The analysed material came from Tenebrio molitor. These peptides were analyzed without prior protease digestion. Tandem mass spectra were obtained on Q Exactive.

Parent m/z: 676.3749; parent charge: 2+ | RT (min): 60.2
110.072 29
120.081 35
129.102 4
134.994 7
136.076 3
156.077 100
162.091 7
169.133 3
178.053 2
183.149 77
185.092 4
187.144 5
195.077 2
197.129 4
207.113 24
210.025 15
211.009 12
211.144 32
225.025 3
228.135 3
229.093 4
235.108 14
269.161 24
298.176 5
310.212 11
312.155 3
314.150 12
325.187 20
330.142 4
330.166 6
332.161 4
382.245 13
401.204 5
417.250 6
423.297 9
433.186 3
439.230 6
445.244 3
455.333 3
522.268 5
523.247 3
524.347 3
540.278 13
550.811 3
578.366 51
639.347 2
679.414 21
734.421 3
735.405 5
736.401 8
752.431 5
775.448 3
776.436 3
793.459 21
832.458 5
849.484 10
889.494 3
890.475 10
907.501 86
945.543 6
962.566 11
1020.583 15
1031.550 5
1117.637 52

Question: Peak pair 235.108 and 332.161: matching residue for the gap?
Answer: The gap amounts to 97.053; the matching residue is proline (P) at residue mass 97.053.

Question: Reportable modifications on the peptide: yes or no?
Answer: No, there is none to report.

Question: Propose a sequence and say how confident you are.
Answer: FSPINNTPVLLH (secure)

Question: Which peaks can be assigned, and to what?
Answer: 156.077: y1+, 907.501: y8+, 183.149: internal PI-CO, 1117.637: y10+, 578.366: y5+, 120.081: Imm-F, 211.144: internal PI, 110.072: Imm-H, 269.161: y2+, 207.113: a2+, 793.459: y7+, 679.414: y6+, 325.187: internal PIN, 1020.583: y9+, 235.108: b2+, 540.278: internal PINNT, 382.245: y3+, 314.150: b3-H2O+, 310.212: internal PVL, 890.475: y8-NH3+, 423.297: internal PVLL, 417.250: a4+, 439.230: internal PINN, 298.176: internal SPI, 229.093: internal NN, 332.161: b3+, 197.129: internal PV, 330.142: internal NNT, 185.092: internal SP, 445.244: b4+, 889.494: y8-H2O+, 776.436: y7-NH3+, 228.135: internal IN, 775.448: y7-H2O+, 550.811: y10-NH3++, 169.133: internal PV-CO

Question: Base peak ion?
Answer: The peak at m/z 156.077 belongs to y1+, i.e. the last residue (H), charge 1+.

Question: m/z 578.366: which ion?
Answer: The annotation at m/z 578.366 is y5+, which stands for the last 5 residues (PVLLH), charge 1+.